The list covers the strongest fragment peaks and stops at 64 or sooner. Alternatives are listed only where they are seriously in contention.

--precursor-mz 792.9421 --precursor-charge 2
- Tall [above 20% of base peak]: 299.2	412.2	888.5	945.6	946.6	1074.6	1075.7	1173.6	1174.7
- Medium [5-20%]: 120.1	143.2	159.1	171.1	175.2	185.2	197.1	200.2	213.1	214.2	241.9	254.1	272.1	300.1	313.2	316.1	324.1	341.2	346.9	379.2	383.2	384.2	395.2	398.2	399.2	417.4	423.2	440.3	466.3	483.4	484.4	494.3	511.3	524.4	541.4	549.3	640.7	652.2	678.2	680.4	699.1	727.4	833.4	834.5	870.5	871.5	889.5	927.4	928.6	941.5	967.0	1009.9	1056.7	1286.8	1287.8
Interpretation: VAQIVEGPIEGLGFR (near certain, 99%)
Elemental formula: C72H117N19O21
Intensity explained: 69%
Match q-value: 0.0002
Protein match: Ribosome maturation factor RimP (rimP, A9W685)
Fragment annotation: b3 = 299.2, y9 = 945.6, y10 = 1074.6, y11 = 1173.6, y8 = 888.5, b4 = 412.2, y9 isotope = 946.6, y10 isotope = 1075.7, y11 isotope = 1174.7, y5 = 549.3, b2 = 171.1, y13-18^2 = 699.1, b5 = 511.3, a2 = 143.2, a4 = 384.2, y12 = 1286.8, y3 = 379.2, a5 = 483.4, y12 isotope = 1287.8, y6 = 678.2, b7-17 = 680.4, y8-17 = 871.5, b5-17 = 494.3, y1 = 175.2, imm F = 120.1, b4-17 = 395.2, y8-18 = 870.5

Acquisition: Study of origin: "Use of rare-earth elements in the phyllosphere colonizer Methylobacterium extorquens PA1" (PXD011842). Sample species: Methylorubrum extorquens PA1. Conditions of this sample: strain: PA1; material: bacterial cells. Cleaved with trypsin. Instrument: Orbitrap Fusion, HCD. Fragments were measured at unit resolution, so match them within 0.5 m/z.